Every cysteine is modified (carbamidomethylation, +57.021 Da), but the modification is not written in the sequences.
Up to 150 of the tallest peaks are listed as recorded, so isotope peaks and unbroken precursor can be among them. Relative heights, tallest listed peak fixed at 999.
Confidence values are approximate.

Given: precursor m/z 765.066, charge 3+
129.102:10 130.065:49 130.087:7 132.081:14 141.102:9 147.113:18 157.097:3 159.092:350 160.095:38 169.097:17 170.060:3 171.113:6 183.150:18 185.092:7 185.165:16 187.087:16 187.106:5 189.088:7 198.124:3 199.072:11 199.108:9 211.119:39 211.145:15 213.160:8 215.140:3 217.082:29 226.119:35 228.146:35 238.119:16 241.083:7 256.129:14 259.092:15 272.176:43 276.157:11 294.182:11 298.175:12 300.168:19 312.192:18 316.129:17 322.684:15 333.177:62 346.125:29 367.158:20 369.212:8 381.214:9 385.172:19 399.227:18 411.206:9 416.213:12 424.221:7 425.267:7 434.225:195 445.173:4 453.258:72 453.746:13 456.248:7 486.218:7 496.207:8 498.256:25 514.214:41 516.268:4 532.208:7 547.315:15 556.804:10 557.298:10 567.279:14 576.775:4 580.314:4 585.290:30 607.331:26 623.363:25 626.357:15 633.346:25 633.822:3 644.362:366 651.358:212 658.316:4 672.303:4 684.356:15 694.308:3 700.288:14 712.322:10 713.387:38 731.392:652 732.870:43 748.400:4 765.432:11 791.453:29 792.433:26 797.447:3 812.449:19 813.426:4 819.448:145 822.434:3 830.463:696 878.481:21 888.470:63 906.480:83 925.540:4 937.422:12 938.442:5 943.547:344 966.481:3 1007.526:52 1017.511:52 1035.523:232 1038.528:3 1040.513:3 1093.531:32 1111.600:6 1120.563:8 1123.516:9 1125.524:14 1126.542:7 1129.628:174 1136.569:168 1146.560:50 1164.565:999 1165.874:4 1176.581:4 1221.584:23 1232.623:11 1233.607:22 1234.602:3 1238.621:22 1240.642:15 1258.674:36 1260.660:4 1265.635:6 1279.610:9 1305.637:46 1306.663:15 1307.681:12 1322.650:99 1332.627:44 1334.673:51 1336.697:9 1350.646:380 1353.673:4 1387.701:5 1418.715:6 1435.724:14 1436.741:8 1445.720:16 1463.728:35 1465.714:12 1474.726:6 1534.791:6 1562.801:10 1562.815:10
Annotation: 129.102 (y(1)-H2O) | 130.087 (y(1)-NH3) | 141.102 (internal-PA-CO) | 147.113 (y(1)) | 157.097 (internal-SP-CO) | 159.092 (imm W) | 160.095 (imm W isotope) | 169.097 (internal-PA) | 171.113 (internal-PT-CO) | 183.150 (internal-PI-CO) | 185.092 (internal-SP) | 185.165 (internal-LV-CO) | 187.106 (internal-VS) | 189.088 (internal-SE-CO) | 198.124 (internal-PQ-CO) | 199.072 (internal-SE-H2O) | 199.108 (internal-PT) | 211.119 (b(2)-NH3) | 211.145 (internal-PI) | 213.160 (internal-LV) | 215.140 (internal-IT) | 217.082 (internal-SE) | 226.119 (internal-PQ) | 228.146 (b(2)) | 238.119 (internal-PAS-H2O) | 241.083 (internal-EE-H2O) | 256.129 (internal-PAS) | 259.092 (internal-EE) | 276.157 (y(2)) | 294.182 (internal-PIT-H2O) | 298.175 (internal-SPI) | 312.192 (internal-PIT) | 316.129 (internal-EW) | 322.684 (y(6)^2+) | 333.177 (y(3)) | 346.125 (internal-SEE) | 369.212 (internal-PITG) | 385.172 (internal-PASE) | 399.227 (internal-SPIT) | 416.213 (y(4)-H2O) | 424.221 (internal-PQPT) | 434.225 (y(4)) | 445.173 (internal-EEW) | 453.258 (b(4)) | 453.746 (b(9)^2+) | 498.256 (internal-PITGE) | 514.214 (internal-PASEE) | 532.208 (internal-SEEW) | 556.804 (y(10)-NH3^2+) | 623.363 (a(6)) | 626.357 (y(6)-H2O) | 633.346 (b(6)-H2O) | 644.362 (y(6)) | 651.358 (b(6)) | 713.387 (y(7)-H2O) | 731.392 (y(7)) | 791.453 (a(8)) | 812.449 (y(8)-H2O) | 819.448 (b(8)) | 830.463 (y(8)) | 878.481 (a(9)) | 888.470 (b(9)-H2O) | 906.480 (b(9)) | 925.540 (y(9)-H2O) | 943.547 (y(9)) | 1007.526 (a(10)) | 1017.511 (b(10)-H2O) | 1035.523 (b(10)) | 1129.628 (y(10)) | 1136.569 (a(11)) | 1146.560 (b(11)-H2O) | 1164.565 (b(11)) | 1258.674 (y(11)) | 1322.650 (a(12)) | 1332.627 (b(12)-H2O) | 1350.646 (b(12)) | 1387.701 (y(12)) | 1445.720 (b(13)-H2O) | 1463.728 (b(13)) | 1562.801 (b(14))
Match: ARPQPTPASEEWLVSPITGEK (confidence 0.99)
Molecular formula: C102H161N27O33
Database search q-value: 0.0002
Precursor neutral mass: 2292.176 Da

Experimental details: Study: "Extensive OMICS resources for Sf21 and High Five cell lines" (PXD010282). The study's record names Spodoptera frugiperda and Trichoplusia ni. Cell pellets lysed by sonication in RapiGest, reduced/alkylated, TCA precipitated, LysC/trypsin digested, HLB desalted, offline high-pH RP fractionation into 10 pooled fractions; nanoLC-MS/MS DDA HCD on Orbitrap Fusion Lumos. Conditions of this sample: strain: High Five; material: cells; extract: tryptic peptides, high pH reversed-phase prefractionated; method: MaxQuant Andromeda peak list, HCD FTMS. The peptides come from proteins digested with trypsin. Fragments with a clear isotope pattern were recalculated as singly charged ions.